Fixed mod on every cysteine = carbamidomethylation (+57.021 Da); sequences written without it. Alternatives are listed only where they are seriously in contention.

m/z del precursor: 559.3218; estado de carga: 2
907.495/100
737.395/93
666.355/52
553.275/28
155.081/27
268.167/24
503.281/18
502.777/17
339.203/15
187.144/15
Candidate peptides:
1. IPGIALSQYR - low, 50%
2. IPGIAISQYR - low, 50%
Precursor neutral mass: 1116.629 Da
Ion assignments (first sequence): 155.081: internal PG; 268.167: b(3); 339.203: internal PGIA; 502.777: y(9)(2+); 503.281: y(9)(2+)+i; 553.275: y(4); 666.355: y(5); 737.395: y(6); 907.495: y(8)

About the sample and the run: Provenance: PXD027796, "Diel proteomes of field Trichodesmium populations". The peptides come from proteins digested with trypsin. The mass spectrometer was Q Exactive HF.